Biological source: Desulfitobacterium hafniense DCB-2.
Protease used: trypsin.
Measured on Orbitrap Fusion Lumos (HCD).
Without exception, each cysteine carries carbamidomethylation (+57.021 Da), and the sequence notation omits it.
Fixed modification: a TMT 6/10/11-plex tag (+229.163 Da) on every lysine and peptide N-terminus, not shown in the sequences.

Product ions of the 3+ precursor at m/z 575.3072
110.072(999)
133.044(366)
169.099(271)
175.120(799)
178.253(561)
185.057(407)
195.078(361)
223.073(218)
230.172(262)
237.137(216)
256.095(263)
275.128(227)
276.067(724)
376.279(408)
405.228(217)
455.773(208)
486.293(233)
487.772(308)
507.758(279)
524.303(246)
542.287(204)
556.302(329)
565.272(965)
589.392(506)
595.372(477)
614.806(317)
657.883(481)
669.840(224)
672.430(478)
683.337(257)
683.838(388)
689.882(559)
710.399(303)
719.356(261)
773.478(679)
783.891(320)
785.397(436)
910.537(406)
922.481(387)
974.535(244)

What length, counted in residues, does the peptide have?
The peptide is 12 residues long.

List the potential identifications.
QQCRPDDVHALR (prob. 0.99)

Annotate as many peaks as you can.
175.12: y1
595.37: y5
710.40: y6
922.48: y8
683.84: y11++
486.29: b2
507.76: b6++
565.27: b7++
614.81: b8++
683.34: b9++
785.40: b4-NH3
110.07: immonium H
133.04: immonium C(cam)
230.17: cleaved tag

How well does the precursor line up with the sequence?
Compared with the calculated m/z (575.3002), the error amounts to +12.2 ppm.

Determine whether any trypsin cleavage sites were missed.
It has none.

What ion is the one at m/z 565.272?
Peak at m/z 565.272, assigned b7++: the first 7 residues (QQCRPDD), charge 2+.

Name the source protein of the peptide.
Prolyl aminopeptidase (Dhaf_2363, B8FTF8), residues 6 to 17.